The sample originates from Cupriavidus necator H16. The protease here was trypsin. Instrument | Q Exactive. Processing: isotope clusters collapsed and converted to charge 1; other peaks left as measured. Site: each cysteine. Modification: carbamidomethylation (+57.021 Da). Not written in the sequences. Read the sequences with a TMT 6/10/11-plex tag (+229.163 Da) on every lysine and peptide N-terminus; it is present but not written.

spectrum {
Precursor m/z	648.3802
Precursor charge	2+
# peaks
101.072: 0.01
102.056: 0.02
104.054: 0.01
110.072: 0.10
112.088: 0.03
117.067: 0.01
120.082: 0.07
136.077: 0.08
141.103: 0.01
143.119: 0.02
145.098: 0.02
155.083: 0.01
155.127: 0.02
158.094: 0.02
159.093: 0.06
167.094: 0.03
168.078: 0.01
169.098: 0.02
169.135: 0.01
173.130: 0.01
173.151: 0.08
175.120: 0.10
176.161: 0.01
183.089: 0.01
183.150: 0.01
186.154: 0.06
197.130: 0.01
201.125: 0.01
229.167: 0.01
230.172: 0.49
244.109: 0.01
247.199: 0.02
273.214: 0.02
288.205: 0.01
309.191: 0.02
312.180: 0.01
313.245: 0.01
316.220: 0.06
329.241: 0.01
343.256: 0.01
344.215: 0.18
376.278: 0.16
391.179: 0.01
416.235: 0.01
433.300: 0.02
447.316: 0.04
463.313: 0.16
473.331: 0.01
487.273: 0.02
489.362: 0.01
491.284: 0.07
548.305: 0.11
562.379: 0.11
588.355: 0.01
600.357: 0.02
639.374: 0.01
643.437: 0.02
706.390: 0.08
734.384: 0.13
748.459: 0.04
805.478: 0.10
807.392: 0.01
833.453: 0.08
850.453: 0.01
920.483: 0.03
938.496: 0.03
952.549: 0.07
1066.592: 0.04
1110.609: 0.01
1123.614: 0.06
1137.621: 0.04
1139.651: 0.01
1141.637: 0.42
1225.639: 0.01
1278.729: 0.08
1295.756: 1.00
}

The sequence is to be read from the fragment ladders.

The neutral mass is 1294.746 Da for the 2+ precursor at m/z 648.3802.

y series, C-terminal residue first, counted from water plus a proton (19.018):
y1 376.278: +357.260 = K(+229.16)
y2 463.313: +87.035 = S
y3 562.379: +99.066 = V
y4 748.459: +186.080 = W
y5 805.478: +57.019 = G
y6 952.549: +147.071 = F
Remaining mass between the last y ion and MH+: 343.20 = N with the terminal +229.16

b ions in order from the N-terminus, measured from a proton (1.007):
b1 344.215: +343.208 = N with the terminal +229.16
b2 491.284: +147.069 = F
b3 548.305: +57.021 = G
b4 734.384: +186.079 = W
b5 833.453: +99.069 = V
b6 920.483: +87.030 = S
Delta mass, final b ion to full peptide (MH+ minus water): 357.26 = K(+229.16)

We match the spectrum to NFGWVSK, calculated mass 1294.744 Da.

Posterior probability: 99%
Ion assignments: 120.082 immonium F | 159.093 immonium W | 230.172 cleaved tag | 316.220 a1 | 344.215 b1 | 376.278 y1 | 391.179 int FGW | 463.313 y2 | 491.284 b2 | 548.305 b3 | 562.379 y3 | 639.374 prec-H2O²⁺ | 706.390 a4 | 734.384 b4 | 748.459 y4 | 805.478 y5 | 833.453 b5 | 920.483 b6 | 952.549 y6 | 1295.756 prec